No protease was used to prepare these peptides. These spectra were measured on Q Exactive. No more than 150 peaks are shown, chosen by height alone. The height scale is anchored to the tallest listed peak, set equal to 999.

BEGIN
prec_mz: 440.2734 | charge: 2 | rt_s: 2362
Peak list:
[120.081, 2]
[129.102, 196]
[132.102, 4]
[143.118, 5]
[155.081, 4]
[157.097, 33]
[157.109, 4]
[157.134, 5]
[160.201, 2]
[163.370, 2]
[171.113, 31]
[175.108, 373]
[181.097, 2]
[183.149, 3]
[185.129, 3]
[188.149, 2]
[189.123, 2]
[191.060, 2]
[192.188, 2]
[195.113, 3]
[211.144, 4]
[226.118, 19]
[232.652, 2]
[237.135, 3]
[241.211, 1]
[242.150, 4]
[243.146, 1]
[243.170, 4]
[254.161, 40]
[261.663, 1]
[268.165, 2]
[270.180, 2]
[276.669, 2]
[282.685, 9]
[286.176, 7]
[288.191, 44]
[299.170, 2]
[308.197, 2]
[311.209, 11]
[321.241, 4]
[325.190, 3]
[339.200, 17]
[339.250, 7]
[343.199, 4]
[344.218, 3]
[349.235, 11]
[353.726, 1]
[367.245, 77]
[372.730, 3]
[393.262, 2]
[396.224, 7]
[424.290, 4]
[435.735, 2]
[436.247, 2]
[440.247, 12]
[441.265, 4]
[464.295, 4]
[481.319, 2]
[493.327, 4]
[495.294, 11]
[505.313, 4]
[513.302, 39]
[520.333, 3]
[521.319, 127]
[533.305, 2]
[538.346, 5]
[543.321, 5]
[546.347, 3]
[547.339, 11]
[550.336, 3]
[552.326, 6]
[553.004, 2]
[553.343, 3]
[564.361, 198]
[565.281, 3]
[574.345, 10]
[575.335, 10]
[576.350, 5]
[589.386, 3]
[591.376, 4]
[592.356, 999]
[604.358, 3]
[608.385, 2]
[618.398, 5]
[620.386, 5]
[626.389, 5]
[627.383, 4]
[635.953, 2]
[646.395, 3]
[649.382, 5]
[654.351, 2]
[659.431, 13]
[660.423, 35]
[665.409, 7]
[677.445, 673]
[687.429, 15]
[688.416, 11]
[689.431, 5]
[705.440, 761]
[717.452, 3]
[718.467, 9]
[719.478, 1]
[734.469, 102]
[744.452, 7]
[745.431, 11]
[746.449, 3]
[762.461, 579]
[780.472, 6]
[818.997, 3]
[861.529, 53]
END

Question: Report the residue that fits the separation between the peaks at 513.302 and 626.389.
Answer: The difference is 113.087, which corresponds to leucine or isoleucine (L/I), residue mass 113.084.

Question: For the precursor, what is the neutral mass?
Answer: In daltons, 878.532, from (m/z − 1.00728) × 2.

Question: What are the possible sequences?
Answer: RPLPGALGV
Estimated confidence: 99%

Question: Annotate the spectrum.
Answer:
592.356 b6
705.440 b7
677.445 a7
762.461 b8
175.108 y2
564.361 a6
521.319 b5
734.469 a8
367.245 b3
288.191 y3
254.161 b2
513.302 y6
157.097 y2-H2O
171.113 internal-LG
226.118 internal-PGA
339.200 internal-LPGA
687.429 b7-H2O
349.235 b3-H2O
688.416 b7-NH3
745.431 b8-NH3
574.345 b6-H2O
575.335 b6-NH3
744.452 b8-H2O
339.250 a3
396.224 internal-PGALG
143.118 internal-LG-CO
157.134 internal-AL-CO
626.389 y7
464.295 b4
493.327 a5
155.081 internal-PG
242.150 internal-GAL
211.144 internal-PL
185.129 internal-AL
183.149 internal-PL-CO
344.218 b7-H2O^2
372.730 b8-H2O^2
237.135 b2-NH3
308.197 internal-PLP
232.652 b4^2
268.165 internal-LPG
270.180 y3-H2O
299.170 internal-GALG

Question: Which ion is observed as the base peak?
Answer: The peak at m/z 592.356 belongs to b6, i.e. the first 6 residues (RPLPGA), charge 1+.

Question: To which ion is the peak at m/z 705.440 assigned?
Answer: The peak at m/z 705.440 belongs to b7, i.e. the first 7 residues (RPLPGAL), charge 1+.

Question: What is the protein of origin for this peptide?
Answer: Transmembrane 9 superfamily member 3 (TM9SF3, Q9HD45), residues 2 to 10.

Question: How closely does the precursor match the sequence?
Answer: Theoretical m/z = 440.2742, thus error = -1.7 ppm.